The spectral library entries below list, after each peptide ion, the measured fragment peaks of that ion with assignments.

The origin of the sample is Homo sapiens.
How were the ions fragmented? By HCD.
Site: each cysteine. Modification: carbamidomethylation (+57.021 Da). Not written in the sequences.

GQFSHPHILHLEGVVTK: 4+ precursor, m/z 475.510
(110.060, 4); (110.072, 100) Imm-H; (120.082, 37) Imm-F; (129.066, 29); (129.103, 36) y1-H2O; (130.066, 6); (130.087, 29) y1-NH3; (136.076, 10); (141.066, 9); (143.118, 5);
(147.113, 26) y1; (152.035, 33); (155.082, 25); (163.112, 5); (165.055, 5); (166.062, 5); (169.061, 52) b2-NH3; (173.092, 5); (182.081, 5); (183.077, 11);
(186.088, 44) b2; (187.145, 95); (197.129, 21); (201.125, 8) internal-VT; (215.140, 37) y4-NH3++; (223.156, 5) internal-HI-CO; (225.099, 40) internal-SH; (225.121, 8); (230.150, 5) y2-H2O; (235.121, 63) internal-HP;
(238.120, 6); (243.135, 8) internal-LE; (248.161, 32) y2; (251.151, 6) internal-HI; (283.141, 5); (284.125, 9); (285.326, 5); (326.171, 6); (336.147, 9); (347.229, 24) y3;
(348.202, 8) internal-PHI; (351.204, 24); (354.160, 39) internal-FSH-H2O; (357.325, 5); (364.236, 5) internal-HIL; (372.170, 24) internal-FSH; (378.192, 5); (379.202, 7); (392.232, 6); (441.761, 5) y8++;
(458.271, 5); (461.291, 5) internal-PHIL; (492.284, 8); (503.322, 35) y5; (529.253, 6); (568.306, 6); (632.362, 38) y6; (671.903, 9) y12++; (734.416, 29); (745.451, 32) y7;
(749.088, 5); (882.510, 22) y8; (995.584, 7) y9; (1429.355, 7)
Match probability: 90%

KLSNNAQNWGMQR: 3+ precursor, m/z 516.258
(110.072, 2); (113.071, 2); (129.103, 17); (130.066, 13); (132.082, 4); (158.093, 2) y1-NH3; (159.092, 40) Imm-W; (170.061, 3); (175.120, 12) y1; (197.166, 2);
(202.083, 3) internal-SN; (226.083, 3); (242.187, 5) b2; (243.110, 2) internal-QN; (269.126, 3); (273.135, 4); (279.156, 8) b5++; (286.151, 7) y2-NH3; (299.099, 2); (303.178, 12) y2;
(314.675, 5) b6++; (316.126, 3) internal-SNN; (329.217, 3) b3; (330.651, 8) y5-NH3++; (379.159, 2); (387.163, 6) internal-SNNA; (426.236, 5) b4-NH3; (434.220, 15) y3; (442.696, 2); (443.261, 7) b4;
(451.208, 3); (474.215, 4) y4-NH3; (491.241, 100) y4; (493.240, 9); (495.264, 2); (504.907, 3); (505.242, 5); (510.583, 4) prec-NH3+++; (522.270, 3); (523.255, 4);
(540.280, 19) b5-NH3; (557.306, 18) b5; (594.297, 2); (596.318, 2); (600.350, 3) a6; (611.320, 8) b6-NH3; (628.345, 15) b6; (636.266, 2); (644.782, 3) y11-NH3++; (645.370, 6);
(660.294, 2) y5-NH3; (677.321, 34) y5; (701.328, 2) y12-NH3++; (739.386, 3); (756.409, 10) b7; (774.335, 14) y6-NH3; (791.363, 40) y6; (835.412, 2); (836.384, 3); (853.420, 7) b8-NH3;
(870.445, 16) b8; (885.370, 6); (902.396, 11) y7-NH3; (919.422, 9) y7
Match probability: 99%

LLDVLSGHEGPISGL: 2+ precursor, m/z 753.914
(183.150, 7) internal-PI-CO; (187.108, 13) internal-DV-CO; (187.144, 10); (189.123, 22) y2; (199.181, 72) a2; (211.144, 6) internal-PI; (215.103, 7) internal-DV; (227.175, 41) b2; (229.118, 6) internal-LD; (268.165, 6) internal-GPI;
(276.155, 23) y3; (328.186, 26) internal-LDV; (342.203, 100) b3; (411.162, 9) internal-SGHE; (413.276, 33) a4; (441.271, 28) b4; (455.286, 6); (468.183, 8); (486.291, 7) y5; (524.249, 12);
(543.315, 10) y6; (581.282, 7); (591.288, 6); (602.335, 6); (609.297, 9); (650.323, 9); (660.307, 6); (678.322, 21); (738.342, 14); (747.343, 6);
(763.407, 7); (765.357, 10); (789.449, 8); (791.404, 19) y8-H2O; (795.354, 12); (809.417, 15) y8; (835.462, 10) b8; (860.435, 11); (866.436, 28) y9; (878.445, 10);
(900.444, 8); (917.442, 7); (935.451, 11) y10-H2O; (953.467, 67) y10; (964.511, 18) b9; (977.507, 12); (1002.962, 6); (1005.498, 19); (1021.530, 40) b10; (1048.538, 9) y11-H2O;
(1066.552, 56) y11; (1074.517, 6); (1092.544, 9); (1118.585, 12) b11; (1131.546, 7); (1165.616, 22) y12; (1203.668, 19) a12; (1213.635, 7); (1231.667, 46) b12; (1262.633, 6) y13-H2O;
(1280.644, 56) y13; (1393.737, 6) y14; (1528.252, 20); (1530.190, 16)
Match probability: 99%

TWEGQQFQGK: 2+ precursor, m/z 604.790
(186.088, 4) internal-GQ; (187.087, 28); (197.106, 1); (198.838, 1); (204.118, 1); (204.134, 15) y2; (215.118, 2); (216.098, 2); (225.102, 2); (242.128, 1);
(243.112, 2); (244.109, 3); (259.106, 2); (260.139, 100) a2; (270.121, 2) b2-H2O; (276.135, 8) internal-QF; (288.135, 46) b2; (297.121, 13) internal-EGQ-H2O; (297.152, 2); (299.104, 2);
(300.119, 2); (314.145, 9) internal-GQQ; (314.182, 9) y3-H2O; (315.130, 2) internal-EGQ; (315.168, 12) y3-NH3; (316.129, 2) internal-WE; (332.193, 16) y3; (386.184, 2); (387.170, 3); (396.743, 2);
(404.193, 4) internal-QQF; (408.150, 2); (417.177, 4) b3; (425.179, 6); (443.195, 3); (461.212, 4) internal-GQQF; (479.261, 25) y4; (545.753, 2) y9-NH3++; (551.771, 2); (554.266, 2) y9++;
(555.219, 2); (572.248, 3); (589.315, 2); (590.284, 10) y5-NH3; (607.315, 8) y5; (674.770, 2); (700.320, 2); (718.336, 8); (735.375, 2) y6; (757.337, 3);
(775.373, 4) y7-NH3; (792.398, 65) y7; (846.469, 3); (886.397, 3); (903.429, 21) y8-H2O; (921.441, 87) y8; (964.432, 6); (1107.528, 3) y9
Match probability: 99%

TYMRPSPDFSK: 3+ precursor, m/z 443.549
(100.113, 9); (101.071, 15); (102.055, 4); (104.053, 3) Imm-M; (110.072, 4); (120.081, 15) Imm-F; (129.102, 21) y1-H2O; (130.086, 10) y1-NH3; (131.082, 6); (136.076, 24) Imm-Y;
(147.113, 20) y1; (159.076, 25); (175.119, 11); (185.092, 3) internal-PS; (185.165, 5); (187.144, 6); (192.102, 4); (193.096, 3); (200.103, 4); (201.123, 5);
(216.134, 4) y2-H2O; (218.059, 11); (219.113, 5); (226.119, 5); (230.112, 7); (231.109, 20); (234.145, 12) y2; (237.123, 82) a2; (265.118, 8) b2; (271.122, 5);
(279.661, 4); (288.149, 4) internal-MR; (288.202, 6); (317.128, 8); (320.692, 5); (329.698, 4); (365.217, 3); (381.213, 14) y3; (401.288, 9); (435.245, 5);
(458.272, 16); (467.244, 5) y8++; (507.257, 4); (523.758, 5) y9-H2O++; (530.330, 24); (532.764, 100) y9++; (558.316, 3); (559.271, 4); (571.357, 10); (593.294, 6) y5;
(614.295, 46) y10++; (641.359, 6); (658.389, 23); (670.425, 12); (676.351, 5); (684.312, 17); (729.424, 17); (739.406, 4); (777.377, 7) y7; (786.447, 18);
(831.381, 6); (847.376, 8); (918.410, 6); (994.451, 3)
Match probability: 99%

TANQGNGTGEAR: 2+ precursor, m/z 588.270
(84.045, 1) Imm-E-H2O; (84.081, 11); (87.056, 13) Imm-N; (88.040, 3); (97.204, 2); (101.071, 4) Imm-Q; (105.066, 6); (129.102, 100); (132.077, 8); (145.097, 18) a2;
(146.961, 1); (173.092, 17) b2; (175.119, 7) y1; (181.061, 3); (199.072, 4); (210.026, 2); (216.098, 63) internal-GTG; (218.150, 1); (226.082, 4); (226.155, 10);
(229.093, 5) internal-GNG; (230.150, 1); (240.134, 8); (243.109, 15); (244.166, 29); (246.156, 10) y2; (261.156, 6); (287.136, 7) b3; (304.161, 6); (326.183, 1);
(327.165, 7); (328.163, 5); (344.192, 27); (354.249, 3); (372.260, 21); (415.193, 5) b4; (432.220, 10) y4; (436.206, 3) y9-H2O++; (441.247, 4); (445.209, 1) y9++;
(460.259, 1); (476.199, 3); (484.715, 10); (485.203, 7); (493.720, 9) y10-NH3++; (502.231, 9) y10++; (533.267, 5) y5; (562.288, 1); (569.343, 2); (570.332, 10);
(570.758, 2); (571.246, 3); (579.272, 4) prec-H2O++; (579.762, 8) prec-NH3++; (590.288, 15) y6; (704.331, 12) y7; (744.329, 4) b8; (761.352, 42) y8; (872.380, 6) y9-NH3; (889.411, 13) y9;
(899.393, 1); (986.430, 4) y10-NH3; (1003.457, 10) y10; (1085.459, 4)
Match probability: 90%